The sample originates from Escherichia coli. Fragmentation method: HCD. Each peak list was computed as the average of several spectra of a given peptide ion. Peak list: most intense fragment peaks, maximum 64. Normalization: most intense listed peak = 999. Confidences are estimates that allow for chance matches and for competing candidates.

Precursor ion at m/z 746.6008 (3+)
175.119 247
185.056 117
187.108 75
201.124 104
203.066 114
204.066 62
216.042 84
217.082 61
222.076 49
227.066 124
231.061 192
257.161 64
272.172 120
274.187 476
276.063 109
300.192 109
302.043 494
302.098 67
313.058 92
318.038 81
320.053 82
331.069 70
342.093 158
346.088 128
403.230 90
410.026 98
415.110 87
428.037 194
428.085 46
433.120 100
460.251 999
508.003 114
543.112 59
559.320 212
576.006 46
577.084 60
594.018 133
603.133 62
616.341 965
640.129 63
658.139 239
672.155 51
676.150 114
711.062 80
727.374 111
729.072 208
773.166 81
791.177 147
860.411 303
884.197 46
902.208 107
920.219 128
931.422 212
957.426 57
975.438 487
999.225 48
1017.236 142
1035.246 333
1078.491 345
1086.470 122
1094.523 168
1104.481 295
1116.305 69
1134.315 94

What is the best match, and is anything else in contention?
DDDSY(+79.97)DEDVEDDEGVGEVR
Assignment confidence: confident
Other candidates: none

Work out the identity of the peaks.
y1 175.119, a2 203.066, imm. Y(ph) 216.042, b2 231.061, y2-17 257.161, y2 274.187, internal-DEG 302.098, internal-SY(+79.97)-18 313.058, internal-SY(+79.97) 331.069, b3 346.088, y3 403.230, b4-18 415.110, b4 433.120, y4 460.251, y5 559.320, internal-Y(+79.97)DED 603.133, y6 616.341, b5-18 658.139, b5 676.150, y7-18 727.374, b6-18 773.166, b6 791.177, y8 860.411, b7-18 902.208, b7 920.219, y9-18 957.426, y9 975.438, b8-18 1017.236, b8 1035.246, y10-18 1086.470, y10 1104.481, b9-18 1116.305, b9 1134.315

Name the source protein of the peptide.
Cell division protein ZipA (zipA, P77173), residues 49 to 67.